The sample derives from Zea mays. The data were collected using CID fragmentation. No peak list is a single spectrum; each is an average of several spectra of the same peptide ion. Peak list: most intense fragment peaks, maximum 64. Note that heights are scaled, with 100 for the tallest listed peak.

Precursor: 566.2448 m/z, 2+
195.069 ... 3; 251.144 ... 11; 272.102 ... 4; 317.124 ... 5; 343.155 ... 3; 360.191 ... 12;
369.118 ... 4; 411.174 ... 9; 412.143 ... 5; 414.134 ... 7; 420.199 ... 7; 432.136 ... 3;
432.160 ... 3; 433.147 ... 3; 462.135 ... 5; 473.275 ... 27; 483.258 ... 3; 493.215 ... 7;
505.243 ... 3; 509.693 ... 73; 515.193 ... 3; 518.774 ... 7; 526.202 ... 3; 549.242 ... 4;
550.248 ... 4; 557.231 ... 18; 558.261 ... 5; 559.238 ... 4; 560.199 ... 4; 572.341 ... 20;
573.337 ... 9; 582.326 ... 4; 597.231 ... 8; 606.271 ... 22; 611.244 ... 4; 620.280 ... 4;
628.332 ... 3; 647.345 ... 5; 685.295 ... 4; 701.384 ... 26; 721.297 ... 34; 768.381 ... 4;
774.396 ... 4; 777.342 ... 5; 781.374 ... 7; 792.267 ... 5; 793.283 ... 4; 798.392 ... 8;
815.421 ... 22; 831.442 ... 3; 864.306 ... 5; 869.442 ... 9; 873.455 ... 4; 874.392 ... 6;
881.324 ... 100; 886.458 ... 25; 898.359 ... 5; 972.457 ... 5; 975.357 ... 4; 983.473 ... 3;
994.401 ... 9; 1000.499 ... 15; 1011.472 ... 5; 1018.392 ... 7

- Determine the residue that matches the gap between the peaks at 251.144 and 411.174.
  Here the gap is 160.030, a match for cysteine (C) with carbamidomethylation with its residue mass of 160.031.

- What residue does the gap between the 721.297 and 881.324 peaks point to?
  The step is 160.027; cysteine (C) with carbamidomethylation has residue mass 160.031 and matches it.

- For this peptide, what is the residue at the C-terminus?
  R (arginine).

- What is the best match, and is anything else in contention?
  LHC(cam)DWMGGR (high, 99%)

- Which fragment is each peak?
  b2 at 251.14; b3 at 411.17; y4 at 420.20; y7-H2O++ at 432.16; internal DWM at 433.15; internal C(cam)DW at 462.14; y8++ at 509.69; b4 at 526.20; p-H2O++ at 557.23; y5 at 606.27; y6 at 721.30; y7-NH3 at 864.31; y7 at 881.32; y8 at 1018.39

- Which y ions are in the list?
  y4, y5, y6, y7 and y8.

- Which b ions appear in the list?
  b2, b3 and b4.